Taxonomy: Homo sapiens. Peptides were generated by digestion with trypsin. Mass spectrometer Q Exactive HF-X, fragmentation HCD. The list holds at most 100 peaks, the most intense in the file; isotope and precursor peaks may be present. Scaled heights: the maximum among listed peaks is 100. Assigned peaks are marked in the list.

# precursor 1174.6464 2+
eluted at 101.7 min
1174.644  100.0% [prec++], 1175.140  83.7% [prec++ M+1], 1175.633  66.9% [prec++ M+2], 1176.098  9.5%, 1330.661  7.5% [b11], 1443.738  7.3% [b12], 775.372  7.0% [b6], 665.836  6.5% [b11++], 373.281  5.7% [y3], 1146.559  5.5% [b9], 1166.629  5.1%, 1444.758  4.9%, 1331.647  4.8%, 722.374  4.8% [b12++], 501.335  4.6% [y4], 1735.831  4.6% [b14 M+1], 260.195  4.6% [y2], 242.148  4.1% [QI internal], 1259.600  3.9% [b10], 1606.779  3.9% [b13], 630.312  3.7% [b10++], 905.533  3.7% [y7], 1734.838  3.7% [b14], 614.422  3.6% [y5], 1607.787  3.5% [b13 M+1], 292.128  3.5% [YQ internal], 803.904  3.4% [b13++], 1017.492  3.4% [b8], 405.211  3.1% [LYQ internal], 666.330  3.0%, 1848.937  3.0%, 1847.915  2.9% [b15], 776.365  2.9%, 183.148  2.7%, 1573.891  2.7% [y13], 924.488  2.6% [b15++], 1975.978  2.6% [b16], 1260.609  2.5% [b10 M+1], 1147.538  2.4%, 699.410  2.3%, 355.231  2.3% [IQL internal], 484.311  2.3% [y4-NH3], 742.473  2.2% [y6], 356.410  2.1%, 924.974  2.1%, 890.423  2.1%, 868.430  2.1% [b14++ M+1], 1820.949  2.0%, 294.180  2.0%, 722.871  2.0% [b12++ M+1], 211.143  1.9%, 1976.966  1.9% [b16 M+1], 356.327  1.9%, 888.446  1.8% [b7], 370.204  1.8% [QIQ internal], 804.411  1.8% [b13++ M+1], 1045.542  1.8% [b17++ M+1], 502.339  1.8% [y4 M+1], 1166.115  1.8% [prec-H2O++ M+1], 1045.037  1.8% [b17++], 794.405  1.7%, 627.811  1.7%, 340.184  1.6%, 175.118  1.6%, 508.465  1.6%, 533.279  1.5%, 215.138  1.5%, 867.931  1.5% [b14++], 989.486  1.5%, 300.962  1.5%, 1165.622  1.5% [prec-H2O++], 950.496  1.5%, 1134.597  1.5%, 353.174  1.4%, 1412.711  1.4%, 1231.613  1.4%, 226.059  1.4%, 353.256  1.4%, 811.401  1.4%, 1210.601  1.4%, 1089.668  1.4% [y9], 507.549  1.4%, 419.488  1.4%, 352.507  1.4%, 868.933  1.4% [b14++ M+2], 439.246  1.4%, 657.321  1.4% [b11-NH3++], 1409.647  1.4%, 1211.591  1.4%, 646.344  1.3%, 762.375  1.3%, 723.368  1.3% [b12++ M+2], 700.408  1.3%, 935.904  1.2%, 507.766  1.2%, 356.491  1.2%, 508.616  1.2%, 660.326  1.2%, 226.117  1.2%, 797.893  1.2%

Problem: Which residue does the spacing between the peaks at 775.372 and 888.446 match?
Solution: Here the gap is 113.074, a match for leucine or isoleucine (L/I) with its residue mass of 113.084.

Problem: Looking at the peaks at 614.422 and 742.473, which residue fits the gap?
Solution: Peak-to-peak difference 128.051; matches glutamine (Q), residue mass 128.059.

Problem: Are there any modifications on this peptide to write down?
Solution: None.

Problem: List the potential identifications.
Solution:
1) FRLENDLEELALYQIQLLK | 99%

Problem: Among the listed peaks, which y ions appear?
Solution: y2, y3, y4, y5, y6, y7, y9 and y13.

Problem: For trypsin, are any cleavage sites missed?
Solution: 1: after R2.

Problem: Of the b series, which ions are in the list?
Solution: b6, b7, b8, b9, b10, b11, b12, b13, b14, b15, b16 and b17.